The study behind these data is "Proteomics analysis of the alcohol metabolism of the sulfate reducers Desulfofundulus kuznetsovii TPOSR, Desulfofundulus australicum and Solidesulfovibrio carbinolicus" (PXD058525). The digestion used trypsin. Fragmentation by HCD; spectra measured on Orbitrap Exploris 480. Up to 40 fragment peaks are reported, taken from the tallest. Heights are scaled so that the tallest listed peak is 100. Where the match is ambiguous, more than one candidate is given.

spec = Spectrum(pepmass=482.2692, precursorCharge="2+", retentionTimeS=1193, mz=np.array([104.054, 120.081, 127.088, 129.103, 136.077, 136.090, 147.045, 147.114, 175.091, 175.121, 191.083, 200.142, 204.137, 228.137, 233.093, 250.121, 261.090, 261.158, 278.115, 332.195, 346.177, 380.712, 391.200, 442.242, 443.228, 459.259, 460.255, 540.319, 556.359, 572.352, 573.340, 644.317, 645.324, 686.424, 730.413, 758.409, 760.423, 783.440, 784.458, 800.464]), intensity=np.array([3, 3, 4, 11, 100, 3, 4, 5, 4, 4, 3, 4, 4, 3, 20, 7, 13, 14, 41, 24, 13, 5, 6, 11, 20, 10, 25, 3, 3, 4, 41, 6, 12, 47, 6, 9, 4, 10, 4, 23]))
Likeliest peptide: YNLLQAGGK
Conf.: almost certain, 99%
Elemental formula: C43H70N12O13
Cleavages seen: 8 of 8
From protein: Cell division protein ZapA (C3Y92_17985, A0A4P6HQP1)
Residues: 35-43
Neutral mass: 962.524 Da
Ions assigned:
147.11	y1
204.14	y2
261.16	y3
332.20	y4
460.26	y5
573.34	y6
686.42	y7
800.46	y8
278.12	b2
391.20	b3
129.10	y1-H2O
443.23	y5-NH3
783.44	y8-NH3
261.09	b2-NH3
250.12	a2
200.14	int NL-CO
228.14	int NL
136.08	imm Y